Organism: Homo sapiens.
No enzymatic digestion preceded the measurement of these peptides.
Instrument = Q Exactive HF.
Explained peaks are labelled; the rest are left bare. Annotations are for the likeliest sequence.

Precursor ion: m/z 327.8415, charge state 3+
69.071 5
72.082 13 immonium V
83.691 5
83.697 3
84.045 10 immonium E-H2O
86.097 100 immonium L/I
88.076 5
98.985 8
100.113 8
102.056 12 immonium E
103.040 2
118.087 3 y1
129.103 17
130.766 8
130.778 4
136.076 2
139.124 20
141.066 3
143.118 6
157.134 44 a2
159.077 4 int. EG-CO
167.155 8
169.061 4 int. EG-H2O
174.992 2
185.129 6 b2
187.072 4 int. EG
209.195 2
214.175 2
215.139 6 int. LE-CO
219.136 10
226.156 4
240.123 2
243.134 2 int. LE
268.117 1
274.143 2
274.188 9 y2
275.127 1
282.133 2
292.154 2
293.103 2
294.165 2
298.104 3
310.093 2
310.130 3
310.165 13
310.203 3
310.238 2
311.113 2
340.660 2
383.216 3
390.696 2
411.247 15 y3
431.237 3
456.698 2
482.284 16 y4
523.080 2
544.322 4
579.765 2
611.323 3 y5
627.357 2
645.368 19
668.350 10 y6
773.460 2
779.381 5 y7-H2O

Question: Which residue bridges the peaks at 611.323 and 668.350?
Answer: The separation is 57.027, consistent with glycine (G) at residue mass 57.021.

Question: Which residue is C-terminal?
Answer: Valine [V].

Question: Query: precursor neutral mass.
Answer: 980.503 Da, obtained as 3 × (m/z − 1.00728).

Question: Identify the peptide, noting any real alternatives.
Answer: {"ALEGEAHRV": "99%"}

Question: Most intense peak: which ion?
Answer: m/z 86.097 is due to immonium L/I, that is, the immonium ion of leucine or isoleucine.